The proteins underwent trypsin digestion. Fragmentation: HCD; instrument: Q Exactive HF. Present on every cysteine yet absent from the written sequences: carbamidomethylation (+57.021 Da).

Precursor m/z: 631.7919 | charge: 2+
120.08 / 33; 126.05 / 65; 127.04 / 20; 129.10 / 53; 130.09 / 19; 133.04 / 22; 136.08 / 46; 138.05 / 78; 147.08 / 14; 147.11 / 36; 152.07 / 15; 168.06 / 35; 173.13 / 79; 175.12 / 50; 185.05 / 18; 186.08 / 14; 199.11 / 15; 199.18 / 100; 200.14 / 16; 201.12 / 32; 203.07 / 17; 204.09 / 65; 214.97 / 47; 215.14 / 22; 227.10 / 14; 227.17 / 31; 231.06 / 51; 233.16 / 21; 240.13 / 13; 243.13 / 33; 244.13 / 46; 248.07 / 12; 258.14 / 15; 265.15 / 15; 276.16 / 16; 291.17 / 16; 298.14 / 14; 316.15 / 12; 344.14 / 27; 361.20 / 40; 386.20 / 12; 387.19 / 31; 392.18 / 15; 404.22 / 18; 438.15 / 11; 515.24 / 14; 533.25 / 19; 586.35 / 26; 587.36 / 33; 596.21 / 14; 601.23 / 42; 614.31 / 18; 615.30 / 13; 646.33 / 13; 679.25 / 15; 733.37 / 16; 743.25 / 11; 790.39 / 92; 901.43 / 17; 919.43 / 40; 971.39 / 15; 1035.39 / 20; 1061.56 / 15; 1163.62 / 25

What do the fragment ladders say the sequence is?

The precursor m/z of 631.7919 at charge 2+ translates to a neutral mass of 1261.569 Da.

From a start of water plus a proton (19.018), the y ions read from the C-terminal end:
y1 147.11: +128.09 = K
y2 276.16: +129.05 = E
y3 404.22: +128.06 = Q
y4 533.25: +129.03 = E
y5 646.33: +113.08 = L/I
y6 733.37: +87.04 = S
y7 790.39: +57.02 = G
y8 919.43: +129.04 = E
Mass difference, last y ion to MH+: 343.15 = residues not identified by this step

In the b series, reading runs from the N-terminus and begins at a proton (1.007):
b2 231.06: +230.05 = perhaps D + D
b3 344.14: +113.08 = L/I

What the steps support is [230.05]LEGSLEQEK; they leave the rest open. I and L are not distinguished.

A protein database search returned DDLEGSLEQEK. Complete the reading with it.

The gap of 230.05 is DD, calculated 230.054.
Total: 1261.567 Da calculated, 1261.569 Da from the precursor.

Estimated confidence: 0.99
Assignments: 147.11 y1, 276.16 y2, 404.22 y3, 533.25 y4, 646.33 y5, 733.37 y6, 790.39 y7, 919.43 y8, 231.06 b2, 344.14 b3, 129.10 y1-H2O, 130.09 y1-NH3, 258.14 y2-H2O, 386.20 y3-H2O, 387.19 y3-NH3, 515.24 y4-H2O, 901.43 y8-H2O, 203.07 a2, 316.15 a3